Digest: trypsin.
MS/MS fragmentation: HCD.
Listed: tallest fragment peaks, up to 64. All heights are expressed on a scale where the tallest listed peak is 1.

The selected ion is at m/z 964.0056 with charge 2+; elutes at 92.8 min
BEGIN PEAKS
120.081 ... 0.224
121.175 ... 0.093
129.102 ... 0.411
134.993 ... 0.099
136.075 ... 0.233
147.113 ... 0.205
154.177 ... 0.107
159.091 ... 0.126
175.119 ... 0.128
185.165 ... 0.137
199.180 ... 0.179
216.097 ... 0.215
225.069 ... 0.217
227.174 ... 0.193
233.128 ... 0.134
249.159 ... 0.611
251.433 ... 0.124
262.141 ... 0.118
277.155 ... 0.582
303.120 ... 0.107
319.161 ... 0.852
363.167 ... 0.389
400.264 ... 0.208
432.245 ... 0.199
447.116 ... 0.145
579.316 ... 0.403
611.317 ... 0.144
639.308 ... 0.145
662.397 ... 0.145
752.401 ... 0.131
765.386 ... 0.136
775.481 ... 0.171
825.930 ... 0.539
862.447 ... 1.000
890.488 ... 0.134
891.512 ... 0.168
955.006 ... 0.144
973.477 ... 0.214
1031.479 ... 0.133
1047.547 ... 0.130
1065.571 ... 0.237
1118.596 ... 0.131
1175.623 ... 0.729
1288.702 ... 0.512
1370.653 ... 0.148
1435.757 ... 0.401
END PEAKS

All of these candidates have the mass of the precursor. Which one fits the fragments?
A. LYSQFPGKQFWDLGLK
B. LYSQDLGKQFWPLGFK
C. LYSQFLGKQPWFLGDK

C, i.e. LYSQFLGKQPWFLGDK. Ion matches (b and y): 6 for A, 4 for B and 16 for C.

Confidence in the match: 99%
Peaks accounted for:
862.447 → y7
319.161 → y3
1175.623 → y10
249.159 → a2
277.155 → b2
825.930 → y14^2
1288.702 → y11
129.102 → y1-H2O
579.316 → y5
1435.757 → y12
363.167 → int. SQF
1065.571 → b9
136.075 → immonium Y
120.081 → immonium F
216.097 → int. SQ
973.477 → y8-NH3
147.113 → y1
432.245 → y4
639.308 → b5
611.317 → a5
955.006 → prec-H2O^2
765.386 → y6
752.401 → b6
1118.596 → y9
1047.547 → b9-H2O
159.091 → immonium W
262.141 → y2